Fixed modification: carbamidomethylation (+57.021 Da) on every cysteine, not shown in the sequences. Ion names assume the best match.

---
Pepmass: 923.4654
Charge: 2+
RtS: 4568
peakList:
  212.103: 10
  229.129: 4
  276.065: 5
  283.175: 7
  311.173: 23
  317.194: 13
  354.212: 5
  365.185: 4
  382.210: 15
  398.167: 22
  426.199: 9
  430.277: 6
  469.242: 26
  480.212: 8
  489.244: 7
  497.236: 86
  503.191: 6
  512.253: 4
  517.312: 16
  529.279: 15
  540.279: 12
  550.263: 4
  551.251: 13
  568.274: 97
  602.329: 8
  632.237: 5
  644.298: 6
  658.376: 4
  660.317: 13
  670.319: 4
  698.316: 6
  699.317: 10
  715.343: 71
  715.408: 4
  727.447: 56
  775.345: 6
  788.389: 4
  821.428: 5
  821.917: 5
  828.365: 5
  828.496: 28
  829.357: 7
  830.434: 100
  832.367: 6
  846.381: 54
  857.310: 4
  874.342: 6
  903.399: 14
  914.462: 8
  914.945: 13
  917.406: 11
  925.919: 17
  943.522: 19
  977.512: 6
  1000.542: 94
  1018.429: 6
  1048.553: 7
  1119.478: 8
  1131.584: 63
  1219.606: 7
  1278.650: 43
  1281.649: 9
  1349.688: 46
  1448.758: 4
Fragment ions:
- int(PN), 212.103
- y_2-NH3+, 229.129
- int(PNV), 311.173
- y_3+, 317.194
- int(PNVA), 382.210
- b_4+, 398.167
- int(DPNV), 426.199
- y_4+, 430.277
- a_5+, 469.242
- b_5-NH3+, 480.212
- b_5+, 497.236
- y_5+, 517.312
- int(PNVAF), 529.279
- a_6+, 540.279
- b_6-H2O+, 550.263
- b_6-NH3+, 551.251
- b_6+, 568.274
- int(PNVAFM), 660.317
- b_7-NH3+, 698.316
- b_7+, 715.343
- y_7+, 727.447
- y_16-H2O++, 821.428
- y_16-NH3++, 821.917
- b_8-H2O+, 828.365
- y_8+, 828.496
- b_8-NH3+, 829.357
- y_16++, 830.434
- b_8+, 846.381
- b_9+, 903.399
- parent-H2O++, 914.462
- parent-NH3++, 914.945
- y_9+, 943.522
- y_10+, 1000.542
- b_10+, 1018.429
- b_11+, 1119.478
- y_11+, 1131.584
- y_12+, 1278.650
- y_13+, 1349.688
- y_14+, 1448.758
Peptide: ADPNVAFMGDTPLSIAAR
How sure: 0.99
Alternative assignments: none found
Backbone bonds with an ion: 12 of 17
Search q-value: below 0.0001
Neutral mass: 1844.916 Da

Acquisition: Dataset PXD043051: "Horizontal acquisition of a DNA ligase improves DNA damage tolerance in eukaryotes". The sample material stems from Adineta vaga. Sample conditions: material: whole animal soluble protein extract. Proteolytic enzyme: trypsin. Data acquired on timsTOF Pro.